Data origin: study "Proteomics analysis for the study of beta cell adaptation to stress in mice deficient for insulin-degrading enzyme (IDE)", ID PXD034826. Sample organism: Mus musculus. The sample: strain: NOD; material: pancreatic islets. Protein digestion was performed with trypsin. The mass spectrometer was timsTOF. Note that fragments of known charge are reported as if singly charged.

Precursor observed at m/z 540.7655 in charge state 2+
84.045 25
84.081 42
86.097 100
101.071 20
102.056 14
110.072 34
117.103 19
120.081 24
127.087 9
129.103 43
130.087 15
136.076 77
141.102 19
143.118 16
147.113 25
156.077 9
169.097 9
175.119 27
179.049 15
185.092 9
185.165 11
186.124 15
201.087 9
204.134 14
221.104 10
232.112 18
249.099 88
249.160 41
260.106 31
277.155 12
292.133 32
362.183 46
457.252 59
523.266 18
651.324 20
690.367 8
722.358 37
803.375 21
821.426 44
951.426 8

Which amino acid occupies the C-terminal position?
R, arginine.

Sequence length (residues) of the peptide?
A total of 9 residues.

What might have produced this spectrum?
VC(cam)VAQGYQR (very strong, 99%)

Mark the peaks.
84.045 imm. Q-NH3
101.071 imm. Q
136.076 imm. Y
175.119 y(1)
232.112 a(2)
260.106 b(2)
523.266 y(4)
651.324 y(5)
722.358 y(6)
821.426 y(7)

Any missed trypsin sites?
Zero.

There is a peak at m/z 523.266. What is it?
m/z 523.266 corresponds to y(4), i.e. the last 4 residues (GYQR), charge 1+.

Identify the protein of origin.
Testican-2 (Spock2, Q9ER58), residues 100 to 108.